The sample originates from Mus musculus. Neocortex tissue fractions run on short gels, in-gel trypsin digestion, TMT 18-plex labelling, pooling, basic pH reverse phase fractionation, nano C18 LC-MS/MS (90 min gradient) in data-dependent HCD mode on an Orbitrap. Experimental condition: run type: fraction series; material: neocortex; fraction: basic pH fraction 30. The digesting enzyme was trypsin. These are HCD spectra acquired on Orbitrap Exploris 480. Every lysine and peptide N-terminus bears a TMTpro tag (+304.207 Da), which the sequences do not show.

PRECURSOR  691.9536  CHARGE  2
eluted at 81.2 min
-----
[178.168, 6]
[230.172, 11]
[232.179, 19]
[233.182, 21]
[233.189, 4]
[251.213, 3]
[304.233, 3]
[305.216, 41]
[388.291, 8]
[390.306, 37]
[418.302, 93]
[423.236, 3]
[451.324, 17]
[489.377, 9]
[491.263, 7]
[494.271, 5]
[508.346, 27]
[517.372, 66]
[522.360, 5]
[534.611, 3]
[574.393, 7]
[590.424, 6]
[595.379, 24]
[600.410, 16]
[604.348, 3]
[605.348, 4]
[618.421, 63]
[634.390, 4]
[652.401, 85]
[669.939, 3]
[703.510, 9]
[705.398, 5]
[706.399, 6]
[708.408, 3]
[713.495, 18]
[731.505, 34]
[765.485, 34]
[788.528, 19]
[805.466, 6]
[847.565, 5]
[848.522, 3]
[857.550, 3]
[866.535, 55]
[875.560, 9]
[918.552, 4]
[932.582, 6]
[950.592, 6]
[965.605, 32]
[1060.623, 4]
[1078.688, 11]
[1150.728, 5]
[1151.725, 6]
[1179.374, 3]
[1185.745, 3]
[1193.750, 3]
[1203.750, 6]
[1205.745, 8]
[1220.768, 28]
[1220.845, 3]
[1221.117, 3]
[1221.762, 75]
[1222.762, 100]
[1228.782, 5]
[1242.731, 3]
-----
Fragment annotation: {"y1 +K": 451.324, "y2 +G": 508.346, "y3 +S": 595.379, "y4 +G": 652.401, "y5 +I": 765.485, "y6 +T": 866.535, "y7 +V": 965.605, "b1 +L": 418.302, "b2 +V": 517.372, "b3 +T": 618.421, "b4 +I": 731.505, "b5 +G": 788.528, "b6 +S": 875.560, "b7 +G": 932.582, "y4-H2O": 634.390, "y6-H2O": 848.522, "b3-H2O": 600.410, "b4-H2O": 713.495, "b6-H2O": 857.550, "a1": 390.306, "a2": 489.377, "a3": 590.424, "a4": 703.510, "a6": 847.565, "intact tag": 305.216}
Leading candidate: LVTIGSGK
Chance of being right: 99%
Modified residues: only the fixed ones
Precursor mass error: +9.9 ppm
Explained intensity: 63%
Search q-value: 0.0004
Order taken from the database: none